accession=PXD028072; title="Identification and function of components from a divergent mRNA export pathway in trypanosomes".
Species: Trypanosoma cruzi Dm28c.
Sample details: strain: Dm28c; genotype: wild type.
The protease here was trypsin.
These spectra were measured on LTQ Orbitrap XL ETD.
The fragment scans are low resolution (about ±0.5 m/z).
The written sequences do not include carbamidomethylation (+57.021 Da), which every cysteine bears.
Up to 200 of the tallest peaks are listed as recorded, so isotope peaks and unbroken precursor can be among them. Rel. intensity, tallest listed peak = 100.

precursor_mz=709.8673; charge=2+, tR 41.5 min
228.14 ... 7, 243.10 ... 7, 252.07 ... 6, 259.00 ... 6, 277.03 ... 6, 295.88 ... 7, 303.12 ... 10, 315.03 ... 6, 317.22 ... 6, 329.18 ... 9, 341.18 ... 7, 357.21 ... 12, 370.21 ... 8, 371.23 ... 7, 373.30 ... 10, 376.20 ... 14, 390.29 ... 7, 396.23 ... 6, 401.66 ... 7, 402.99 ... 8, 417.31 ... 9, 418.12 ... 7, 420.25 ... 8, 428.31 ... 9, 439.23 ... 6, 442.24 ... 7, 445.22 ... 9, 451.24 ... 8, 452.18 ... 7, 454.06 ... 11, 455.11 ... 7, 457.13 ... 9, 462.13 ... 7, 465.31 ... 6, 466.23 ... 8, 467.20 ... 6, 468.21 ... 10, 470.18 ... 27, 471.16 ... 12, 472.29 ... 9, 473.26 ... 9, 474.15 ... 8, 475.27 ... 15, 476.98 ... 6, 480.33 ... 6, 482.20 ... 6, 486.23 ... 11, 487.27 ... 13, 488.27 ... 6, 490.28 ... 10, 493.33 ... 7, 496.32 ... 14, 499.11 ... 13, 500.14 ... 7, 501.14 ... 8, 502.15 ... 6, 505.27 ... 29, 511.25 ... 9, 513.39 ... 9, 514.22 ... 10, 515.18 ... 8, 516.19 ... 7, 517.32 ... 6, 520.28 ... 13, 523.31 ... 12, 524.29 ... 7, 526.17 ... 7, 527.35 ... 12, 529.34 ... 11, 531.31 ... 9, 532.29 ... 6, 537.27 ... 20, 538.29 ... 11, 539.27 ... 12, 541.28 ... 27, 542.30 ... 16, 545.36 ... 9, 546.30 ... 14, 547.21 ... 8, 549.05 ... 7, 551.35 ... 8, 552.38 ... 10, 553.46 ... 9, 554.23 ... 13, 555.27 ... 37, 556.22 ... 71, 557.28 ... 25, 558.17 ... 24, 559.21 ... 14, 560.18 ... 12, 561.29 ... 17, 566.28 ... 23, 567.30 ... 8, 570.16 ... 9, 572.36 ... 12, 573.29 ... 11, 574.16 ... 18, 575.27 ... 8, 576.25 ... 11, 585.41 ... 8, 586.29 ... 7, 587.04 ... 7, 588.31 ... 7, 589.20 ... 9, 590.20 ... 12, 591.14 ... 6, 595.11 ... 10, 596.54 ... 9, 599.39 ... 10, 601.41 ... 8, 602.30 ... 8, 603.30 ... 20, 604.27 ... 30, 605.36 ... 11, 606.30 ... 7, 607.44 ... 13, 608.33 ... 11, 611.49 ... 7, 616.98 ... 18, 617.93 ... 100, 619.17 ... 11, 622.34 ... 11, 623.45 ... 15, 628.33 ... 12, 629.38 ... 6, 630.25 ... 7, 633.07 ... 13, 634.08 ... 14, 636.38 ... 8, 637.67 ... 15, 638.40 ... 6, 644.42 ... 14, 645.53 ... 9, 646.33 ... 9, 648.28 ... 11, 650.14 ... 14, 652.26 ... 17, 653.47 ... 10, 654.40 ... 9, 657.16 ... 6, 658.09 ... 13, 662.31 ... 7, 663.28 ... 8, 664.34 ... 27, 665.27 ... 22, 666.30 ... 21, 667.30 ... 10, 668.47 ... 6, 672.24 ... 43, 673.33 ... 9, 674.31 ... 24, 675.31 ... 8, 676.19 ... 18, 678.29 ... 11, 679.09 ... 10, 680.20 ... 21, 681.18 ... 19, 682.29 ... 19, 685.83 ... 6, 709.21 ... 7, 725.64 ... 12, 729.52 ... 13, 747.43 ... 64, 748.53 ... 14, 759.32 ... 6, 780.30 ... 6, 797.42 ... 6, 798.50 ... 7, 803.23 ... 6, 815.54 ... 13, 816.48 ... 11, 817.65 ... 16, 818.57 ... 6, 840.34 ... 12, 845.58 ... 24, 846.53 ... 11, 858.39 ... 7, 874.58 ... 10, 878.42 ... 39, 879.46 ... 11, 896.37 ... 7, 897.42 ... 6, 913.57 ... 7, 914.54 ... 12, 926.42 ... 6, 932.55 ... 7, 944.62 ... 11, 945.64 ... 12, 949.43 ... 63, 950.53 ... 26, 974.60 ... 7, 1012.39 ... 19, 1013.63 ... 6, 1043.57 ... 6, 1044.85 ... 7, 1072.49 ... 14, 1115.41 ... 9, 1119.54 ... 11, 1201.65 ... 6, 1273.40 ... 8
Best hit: ADIGIAMGSGTQVAK
Confidence: very strong
Mods: none; Calculated mass: 1417.7235 Da; Precursor mass error: -2.4 ppm; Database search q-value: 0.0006; Protein match: Calcium-transporting ATPase (TCDM_06126, V5BLM1); Position in protein: 708-722; Protein's organism: Trypanosoma cruzi; Neutral mass: 1417.720 Da
Fragment ions: 317.22 [y3], 445.22 [y4], 546.30 [y5], 603.30 [y6], 747.43 [y8], 878.42 [y9], 949.43 [y10], 1119.54 [y12], 357.21 [b4], 470.18 [b5], 541.28 [b6], 672.24 [b7], 1201.65 [b13], 329.18 [a4], 442.24 [a5], 748.53 [y8 isotope], 879.46 [y9 isotope], 950.53 [y10 isotope]